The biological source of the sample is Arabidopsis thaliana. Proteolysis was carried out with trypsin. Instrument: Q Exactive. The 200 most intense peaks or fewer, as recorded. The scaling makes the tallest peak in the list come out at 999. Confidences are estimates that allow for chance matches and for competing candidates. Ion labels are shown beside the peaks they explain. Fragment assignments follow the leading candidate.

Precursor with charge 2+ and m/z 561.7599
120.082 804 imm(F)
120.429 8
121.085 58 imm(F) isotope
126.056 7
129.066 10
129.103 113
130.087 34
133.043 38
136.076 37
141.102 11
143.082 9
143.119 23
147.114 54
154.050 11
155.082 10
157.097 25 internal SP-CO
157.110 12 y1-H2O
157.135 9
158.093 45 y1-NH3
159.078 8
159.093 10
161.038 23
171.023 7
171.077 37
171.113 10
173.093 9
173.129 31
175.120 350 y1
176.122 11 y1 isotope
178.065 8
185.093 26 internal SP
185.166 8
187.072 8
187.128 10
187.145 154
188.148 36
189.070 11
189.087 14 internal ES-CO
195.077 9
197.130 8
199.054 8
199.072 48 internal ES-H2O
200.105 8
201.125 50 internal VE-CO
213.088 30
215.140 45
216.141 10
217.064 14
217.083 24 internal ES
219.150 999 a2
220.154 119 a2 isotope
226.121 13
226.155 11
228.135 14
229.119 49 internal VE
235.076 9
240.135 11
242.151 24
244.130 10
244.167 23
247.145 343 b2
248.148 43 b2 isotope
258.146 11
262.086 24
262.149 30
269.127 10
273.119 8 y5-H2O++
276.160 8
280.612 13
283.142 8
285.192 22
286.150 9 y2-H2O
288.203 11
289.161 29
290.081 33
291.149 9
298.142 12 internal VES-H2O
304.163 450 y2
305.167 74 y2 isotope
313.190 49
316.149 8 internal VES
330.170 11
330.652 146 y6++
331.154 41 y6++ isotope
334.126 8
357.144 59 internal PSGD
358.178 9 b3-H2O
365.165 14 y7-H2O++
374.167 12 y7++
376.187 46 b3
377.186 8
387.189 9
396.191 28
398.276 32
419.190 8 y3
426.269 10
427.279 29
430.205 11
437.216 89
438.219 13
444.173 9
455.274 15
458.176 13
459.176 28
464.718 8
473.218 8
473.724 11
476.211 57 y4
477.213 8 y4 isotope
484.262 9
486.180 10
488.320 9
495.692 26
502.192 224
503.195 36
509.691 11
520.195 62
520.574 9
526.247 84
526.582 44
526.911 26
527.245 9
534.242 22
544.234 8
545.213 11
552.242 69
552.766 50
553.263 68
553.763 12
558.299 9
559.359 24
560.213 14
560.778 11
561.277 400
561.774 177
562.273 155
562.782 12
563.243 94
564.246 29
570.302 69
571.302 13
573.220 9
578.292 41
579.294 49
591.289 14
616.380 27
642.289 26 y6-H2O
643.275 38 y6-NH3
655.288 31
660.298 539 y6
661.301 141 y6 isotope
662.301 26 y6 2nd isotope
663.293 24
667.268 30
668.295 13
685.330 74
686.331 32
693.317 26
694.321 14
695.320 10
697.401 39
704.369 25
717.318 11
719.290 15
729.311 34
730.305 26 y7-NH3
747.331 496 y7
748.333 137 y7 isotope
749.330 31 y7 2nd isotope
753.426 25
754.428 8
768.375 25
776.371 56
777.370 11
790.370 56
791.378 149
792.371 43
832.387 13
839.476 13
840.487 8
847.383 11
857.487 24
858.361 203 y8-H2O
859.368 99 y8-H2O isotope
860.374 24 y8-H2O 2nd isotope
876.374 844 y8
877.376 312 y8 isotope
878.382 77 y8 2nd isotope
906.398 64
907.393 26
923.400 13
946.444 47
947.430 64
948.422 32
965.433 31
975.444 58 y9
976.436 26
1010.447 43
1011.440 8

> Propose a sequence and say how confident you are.
FVESPSGDER [firm, 99%]

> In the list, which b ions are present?
b2 and b3.

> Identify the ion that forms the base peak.
Ion a2 is the peak at m/z 219.150: the first 2 residues (FV), charge 1+, minus CO.

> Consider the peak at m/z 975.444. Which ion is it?
The ion at m/z 975.444 is y9, corresponding to the last 9 residues (VESPSGDER), charge 1+.